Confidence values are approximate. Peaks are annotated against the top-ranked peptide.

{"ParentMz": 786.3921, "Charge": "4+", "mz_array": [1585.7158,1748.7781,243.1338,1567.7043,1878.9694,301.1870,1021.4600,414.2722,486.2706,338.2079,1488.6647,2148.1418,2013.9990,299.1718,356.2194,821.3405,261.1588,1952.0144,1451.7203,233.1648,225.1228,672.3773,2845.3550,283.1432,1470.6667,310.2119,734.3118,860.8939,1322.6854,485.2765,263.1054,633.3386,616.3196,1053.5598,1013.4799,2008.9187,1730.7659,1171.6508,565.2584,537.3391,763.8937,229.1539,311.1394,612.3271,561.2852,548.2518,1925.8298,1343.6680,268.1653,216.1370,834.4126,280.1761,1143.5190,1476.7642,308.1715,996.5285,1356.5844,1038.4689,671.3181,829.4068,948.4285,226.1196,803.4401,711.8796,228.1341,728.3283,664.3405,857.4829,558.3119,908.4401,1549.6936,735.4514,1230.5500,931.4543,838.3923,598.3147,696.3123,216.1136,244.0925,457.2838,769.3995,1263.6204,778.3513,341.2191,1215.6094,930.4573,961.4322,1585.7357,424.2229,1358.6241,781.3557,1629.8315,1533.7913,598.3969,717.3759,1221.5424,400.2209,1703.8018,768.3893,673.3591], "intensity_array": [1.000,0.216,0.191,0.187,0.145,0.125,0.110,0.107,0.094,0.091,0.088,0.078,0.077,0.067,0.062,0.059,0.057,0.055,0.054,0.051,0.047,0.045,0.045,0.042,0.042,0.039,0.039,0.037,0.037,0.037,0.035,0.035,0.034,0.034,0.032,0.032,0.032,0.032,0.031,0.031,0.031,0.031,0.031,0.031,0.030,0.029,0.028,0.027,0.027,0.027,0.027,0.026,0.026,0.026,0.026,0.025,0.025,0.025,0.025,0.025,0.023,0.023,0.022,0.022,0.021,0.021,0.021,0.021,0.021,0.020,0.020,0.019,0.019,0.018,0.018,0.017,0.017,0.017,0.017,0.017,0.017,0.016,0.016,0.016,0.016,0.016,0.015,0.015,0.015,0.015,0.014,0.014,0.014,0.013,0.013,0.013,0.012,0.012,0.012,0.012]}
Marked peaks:
- 414.2722: y4
- 2013.9990: y19
- 299.1718: b2
- 1171.6508: y11
- 229.1539: y2-NH3
- 664.3405: b12 2+
- 735.4514: y7
- 1629.8315: y16
- 598.3969: y6
- 400.2209: b3
Call: (cam)-LQTDQAEASKPTWGTQGDFSTTHALPAVK
Probability: 0.35
Precursor neutral mass: 3141.539 Da

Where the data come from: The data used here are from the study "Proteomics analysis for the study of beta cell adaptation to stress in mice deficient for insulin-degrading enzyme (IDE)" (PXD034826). The sample was obtained from Mus musculus. Recorded for this sample: strain: NOD; material: pancreatic islets. The peptides result from digestion with trypsin. For these measurements the instrument was timsTOF. Peaks come from MaxQuant's processed lists, in which most multiply charged fragments are given as 1+.